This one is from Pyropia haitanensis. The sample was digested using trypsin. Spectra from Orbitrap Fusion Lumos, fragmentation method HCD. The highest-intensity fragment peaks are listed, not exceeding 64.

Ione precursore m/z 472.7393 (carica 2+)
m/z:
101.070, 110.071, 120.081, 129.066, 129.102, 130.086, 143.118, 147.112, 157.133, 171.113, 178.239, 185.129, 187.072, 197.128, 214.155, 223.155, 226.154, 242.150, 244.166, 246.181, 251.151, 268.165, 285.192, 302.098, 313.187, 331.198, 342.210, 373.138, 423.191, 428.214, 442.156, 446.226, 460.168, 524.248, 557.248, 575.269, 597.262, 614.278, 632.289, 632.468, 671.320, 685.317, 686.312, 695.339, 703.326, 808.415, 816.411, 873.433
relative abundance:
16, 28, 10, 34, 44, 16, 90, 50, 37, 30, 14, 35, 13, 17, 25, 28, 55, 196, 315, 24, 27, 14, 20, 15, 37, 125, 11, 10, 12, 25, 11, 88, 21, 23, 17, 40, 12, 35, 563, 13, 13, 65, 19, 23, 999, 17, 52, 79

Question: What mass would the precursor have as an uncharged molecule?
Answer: With 1.00728 as the proton mass, (m/z − 1.00728) × 2 = 943.464 Da.

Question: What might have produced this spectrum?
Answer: AGIAGEDSPK
Reliability: 99%
Close rivals: none

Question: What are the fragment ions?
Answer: y7 = 703.326; y6 = 632.289; y2 = 244.166; b3 = 242.150; y3 = 331.198; internal-GI-CO = 143.118; y4 = 446.226; y9 = 873.433; y7-H2O = 685.317; y2-H2O = 226.154; y8 = 816.411; y1 = 147.112; y1-H2O = 129.102; y5 = 575.269; internal-IA-CO = 157.133; b4 = 313.187; internal-IA = 185.129; b7 = 614.278; b2 = 129.066; internal-GI = 171.113; a3 = 214.155; y4-H2O = 428.214; a4 = 285.192; y1-NH3 = 130.086; a2 = 101.070; internal-GED = 302.098; internal-GE = 187.072; internal-AGED = 373.138
Likely interfering peptide: HLSGEFQK [z=2] - b2 = 251.151; b5 = 524.248; b6 = 671.320; y6 = 695.339; y7 = 808.415